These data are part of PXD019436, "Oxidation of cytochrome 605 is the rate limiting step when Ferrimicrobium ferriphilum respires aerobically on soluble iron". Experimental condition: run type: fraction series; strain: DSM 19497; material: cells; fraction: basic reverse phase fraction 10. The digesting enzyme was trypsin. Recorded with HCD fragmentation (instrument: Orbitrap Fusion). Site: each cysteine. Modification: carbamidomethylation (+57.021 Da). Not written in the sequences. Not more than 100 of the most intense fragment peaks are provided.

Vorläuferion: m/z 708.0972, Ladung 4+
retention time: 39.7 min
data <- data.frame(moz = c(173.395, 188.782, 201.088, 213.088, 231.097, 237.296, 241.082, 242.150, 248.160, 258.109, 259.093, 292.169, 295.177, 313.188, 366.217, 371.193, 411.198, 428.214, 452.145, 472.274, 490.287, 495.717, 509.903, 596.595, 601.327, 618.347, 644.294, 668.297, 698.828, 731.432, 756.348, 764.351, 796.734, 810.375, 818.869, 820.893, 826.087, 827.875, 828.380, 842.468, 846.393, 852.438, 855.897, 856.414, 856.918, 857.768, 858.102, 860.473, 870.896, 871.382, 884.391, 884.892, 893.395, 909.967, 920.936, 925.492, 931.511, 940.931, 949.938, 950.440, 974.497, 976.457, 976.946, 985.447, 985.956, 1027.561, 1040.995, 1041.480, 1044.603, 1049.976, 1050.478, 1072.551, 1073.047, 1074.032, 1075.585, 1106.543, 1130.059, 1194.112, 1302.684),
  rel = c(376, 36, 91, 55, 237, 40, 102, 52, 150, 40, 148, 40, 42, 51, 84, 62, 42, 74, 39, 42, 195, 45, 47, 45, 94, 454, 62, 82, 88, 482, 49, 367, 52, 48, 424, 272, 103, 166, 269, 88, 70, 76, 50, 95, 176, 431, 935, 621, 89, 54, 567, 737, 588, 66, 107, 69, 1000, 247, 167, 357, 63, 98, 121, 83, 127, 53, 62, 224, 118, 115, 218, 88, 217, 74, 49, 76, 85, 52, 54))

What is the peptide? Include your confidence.
EEPSKDPTQMRPEEMIAEIQELTK
Confidence in the match: high, 99%

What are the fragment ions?
248.16 (y2), 490.29 (y4), 618.35 (y5), 731.43 (y6), 366.22 (y6++), 860.47 (y7), 931.51 (y8), 1044.60 (y9), 1072.55 (y18++), 1130.06 (y19++), 1194.11 (y20++), 857.77 (y22+++), 259.09 (b2), 884.39 (b8), 698.83 (b12++), 827.88 (b14++), 893.40 (b15++), 949.94 (b16++), 985.45 (b17++), 1049.98 (b18++), 472.27 (y4-H2O), 601.33 (y5-NH3), 842.47 (y7-H2O), 1027.56 (y9-NH3), 241.08 (b2-H2O), 668.30 (b6-H2O), 818.87 (b14-H2O++), 884.89 (b15-NH3++), 940.93 (b16-H2O++), 976.46 (b17-H2O++), 976.95 (b17-NH3++), 231.10 (a2), 201.09 (int AE), 213.09 (int DP), 242.15 (int IQ), 258.11 (int QE), 295.18 (int PSK-H2O), 313.19 (int PSK), 371.19 (int EIQ), 428.21 (int PSKD), 828.38 (b14++ isotope), 858.10 (y22+++ isotope), 950.44 (b16++ isotope), 985.96 (b17++ isotope), 1050.48 (b18++ isotope), 1073.05 (y18++ isotope)

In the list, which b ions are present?
b2, b8, b12, b14, b15, b16, b17 and b18.

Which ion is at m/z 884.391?
The ion observed at m/z 884.391 is b8. It represents the first 8 residues (EEPSKDPT), charge 1+.